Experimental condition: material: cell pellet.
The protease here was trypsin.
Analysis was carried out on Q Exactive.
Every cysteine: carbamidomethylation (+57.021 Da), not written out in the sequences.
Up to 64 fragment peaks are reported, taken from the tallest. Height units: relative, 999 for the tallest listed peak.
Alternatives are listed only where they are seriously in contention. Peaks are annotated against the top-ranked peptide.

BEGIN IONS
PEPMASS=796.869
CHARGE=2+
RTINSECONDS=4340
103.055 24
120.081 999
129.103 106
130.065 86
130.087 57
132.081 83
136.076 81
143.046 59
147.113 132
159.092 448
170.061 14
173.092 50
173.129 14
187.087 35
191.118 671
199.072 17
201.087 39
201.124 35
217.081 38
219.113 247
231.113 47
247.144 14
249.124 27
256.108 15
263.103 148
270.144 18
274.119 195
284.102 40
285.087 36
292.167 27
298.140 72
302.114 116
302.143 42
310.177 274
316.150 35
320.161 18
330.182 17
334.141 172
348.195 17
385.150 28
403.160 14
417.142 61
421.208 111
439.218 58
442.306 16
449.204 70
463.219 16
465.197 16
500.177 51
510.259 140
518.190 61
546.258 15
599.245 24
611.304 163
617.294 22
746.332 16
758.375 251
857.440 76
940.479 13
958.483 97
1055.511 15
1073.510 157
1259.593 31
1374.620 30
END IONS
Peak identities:
* 147.113 = y(1) +K
* 310.177 = y(2) +Y
* 439.218 = y(3) +E
* 510.259 = y(4) +A
* 611.304 = y(5) +T
* 758.375 = y(6) +F
* 857.440 = y(7) +V
* 958.483 = y(8) +T
* 1073.510 = y(9) +D
* 1259.593 = y(10) +W
* 1374.620 = y(11) +D
* 219.113 = b(2) +AF
* 334.141 = b(3) +D
* 129.103 = y(1)-H2O
* 130.087 = y(1)-NH3
* 292.167 = y(2)-H2O
* 421.208 = y(3)-H2O
* 940.479 = y(8)-H2O
* 1055.511 = y(9)-H2O
* 191.118 = a(2)
* 173.092 = internal TA
* 173.129 = internal TV-CO
* 199.072 = internal DT-H2O
* 201.087 = internal AE
* 201.124 = internal TV
* 217.081 = internal DT
* 231.113 = internal FT-H2O
* 247.144 = internal VF
* 249.124 = internal FT
* 263.103 = internal FD
* 274.119 = internal DW-CO
* 298.140 = internal DTV-H2O
* 302.114 = internal DW
* 316.150 = internal DTV
* 320.161 = internal FTA
* 330.182 = internal TVF-H2O
* 348.195 = internal TVF
* 385.150 = internal WDT-H2O
* 403.160 = internal WDT
* 417.142 = internal DWD
* 449.204 = internal FTAE
* 463.219 = internal DTVF
* 465.197 = internal TAEY
* 518.190 = internal DWDT
* 120.081 = Imm-F
* 136.076 = Imm-Y
* 159.092 = Imm-W
Ranking:
* AFDWDTVFTAEYK | firm, 99%
Modifications: none
Chemical formula: C76H101N15O23
Calculated mass: 1591.7195 Da
Backbone bonds with an ion: 11 of 12
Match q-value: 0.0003
Source protein: Major surface protein (HMPREF9195_00983, A0AA87NTL4)
Residues: 332-344
Order not shown by the fragments: A1-F2